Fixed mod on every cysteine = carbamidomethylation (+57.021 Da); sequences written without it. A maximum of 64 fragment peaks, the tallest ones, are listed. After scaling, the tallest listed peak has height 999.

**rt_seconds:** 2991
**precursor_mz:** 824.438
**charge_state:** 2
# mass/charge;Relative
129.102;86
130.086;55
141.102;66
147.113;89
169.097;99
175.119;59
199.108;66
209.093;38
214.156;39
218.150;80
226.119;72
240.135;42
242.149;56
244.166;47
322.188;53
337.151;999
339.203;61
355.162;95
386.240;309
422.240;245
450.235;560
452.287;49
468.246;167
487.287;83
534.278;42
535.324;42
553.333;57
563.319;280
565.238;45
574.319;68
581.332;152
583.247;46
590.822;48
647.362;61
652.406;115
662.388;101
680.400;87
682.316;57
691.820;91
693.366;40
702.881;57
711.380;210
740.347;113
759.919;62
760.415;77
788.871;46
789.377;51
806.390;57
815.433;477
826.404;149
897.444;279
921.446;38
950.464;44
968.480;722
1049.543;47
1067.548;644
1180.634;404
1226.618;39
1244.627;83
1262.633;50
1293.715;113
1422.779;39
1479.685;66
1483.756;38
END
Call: EPQLLVAADH(ox)ATPAAK
P(correct): 50%
Close rivals: other (confidence 50%)
Neutral mass: 1646.861 Da
Fragment ions: y1-H2O at 129.102; y1-NH3 at 130.086; int. PA-CO at 141.102; y1 at 147.113; int. PA at 169.097; a2 at 199.108; b2-H2O at 209.093; int. QL-CO at 214.156; y2 at 218.150; int. PQ at 226.119; int. PAA at 240.135; int. QL at 242.149; b3-H2O at 337.151; int. PQL at 339.203; b3 at 355.162; y4 at 386.240; b4-H2O at 450.235; int. PQLL at 452.287; b4 at 468.246; y5 at 487.287; y11^2+ at 534.278; a5 at 553.333; b5-H2O at 563.319; b5 at 581.332; y12^2+ at 590.822; y13^2+ at 647.362; a6 at 652.406; b6-H2O at 662.388; b6 at 680.400; y7-H2O at 693.366; y14-NH3^2+ at 702.881; y7 at 711.380; y15^2+ at 759.919; y15^2+ isotope at 760.415; parent-H2O^2+ at 815.433; y8 at 826.404; y9 at 897.444; y10-H2O at 950.464; y10 at 968.480; y11-H2O at 1049.543; y11 at 1067.548; y12 at 1180.634; b12-H2O at 1244.627; b12 at 1262.633; y13 at 1293.715; b15-H2O at 1483.756

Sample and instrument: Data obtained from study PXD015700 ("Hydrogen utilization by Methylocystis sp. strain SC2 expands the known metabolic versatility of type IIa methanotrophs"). Source species: Methylocystis hydrogenophila. Recorded for this sample: strain: SC2; material: cells. Cleavage enzyme: trypsin. The mass spectrometer was Q Exactive.